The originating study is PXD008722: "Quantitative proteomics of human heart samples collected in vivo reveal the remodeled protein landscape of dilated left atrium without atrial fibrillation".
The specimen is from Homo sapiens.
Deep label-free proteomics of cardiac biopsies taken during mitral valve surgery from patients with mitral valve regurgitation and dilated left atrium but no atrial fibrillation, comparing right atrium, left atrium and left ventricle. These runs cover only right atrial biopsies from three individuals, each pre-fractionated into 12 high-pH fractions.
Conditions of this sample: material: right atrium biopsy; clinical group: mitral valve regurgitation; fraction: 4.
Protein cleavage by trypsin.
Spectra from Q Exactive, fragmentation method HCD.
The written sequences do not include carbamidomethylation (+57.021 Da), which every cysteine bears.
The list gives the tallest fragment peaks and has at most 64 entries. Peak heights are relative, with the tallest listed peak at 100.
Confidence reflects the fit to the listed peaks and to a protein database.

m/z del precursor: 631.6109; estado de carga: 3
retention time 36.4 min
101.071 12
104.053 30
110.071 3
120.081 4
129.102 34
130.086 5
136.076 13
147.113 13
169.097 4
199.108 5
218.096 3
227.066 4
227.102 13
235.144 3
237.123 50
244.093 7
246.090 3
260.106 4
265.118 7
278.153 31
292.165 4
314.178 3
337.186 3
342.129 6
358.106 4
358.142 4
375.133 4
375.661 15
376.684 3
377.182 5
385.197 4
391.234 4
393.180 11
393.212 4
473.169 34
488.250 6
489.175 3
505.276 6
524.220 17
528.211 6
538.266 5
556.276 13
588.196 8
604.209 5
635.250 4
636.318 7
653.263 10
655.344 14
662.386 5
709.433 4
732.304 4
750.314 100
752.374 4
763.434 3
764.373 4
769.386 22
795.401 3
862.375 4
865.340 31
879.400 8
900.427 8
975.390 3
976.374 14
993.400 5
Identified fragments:
y_1 147.113
y_2 278.153
y_3 393.180
y_4 524.220
y_5 653.263
y_6 750.314
y_6++ 375.661
y_7 865.340
y_8 993.400
b_2 265.118
b_3 393.212
b_4 556.276
b_5 655.344
b_6 769.386
b_6++ 385.197
b_7 900.427
y_1-H2O 129.102
y_1-NH3 130.086
y_5-H2O 635.250
y_6-H2O 732.304
y_8-H2O 975.390
y_8-NH3 976.374
b_4-H2O 538.266
b_6-NH3++ 376.684
a_2 237.123
internal PE-CO 199.108
internal NM-CO 218.096
internal PE 227.102
internal QD 244.093
internal NM 246.090
internal MQ 260.106
internal YK 292.165
internal DPE 342.129
internal PEM 358.142
internal MQD 375.133
internal YVN 377.182
internal KYV 391.234
internal DPEM 473.169
internal NMQD 489.175
internal KYVN 505.276
internal PEMDM 604.209
imm. Q 101.071
imm. M 104.053
imm. Y 136.076
Shortlist:
  TYKYVNMQDPEMDMK	almost certain, 99%
Mods: none; Molecular formula: C81H125N19O27S3; Theoretical neutral mass: 1891.8154 Da; Precursor error: -2.4 ppm; Share of listed intensity explained: 87%; Bond coverage: 13 of 14; Protein: NADH dehydrogenase [ubiquinone] iron-sulfur protein 8, mitochondrial (NDUFS8, O00217); Position in protein: 35-49; Organism: Homo sapiens; Observed mass: 1891.811 Da; Peptide ends: one end was not made by the enzyme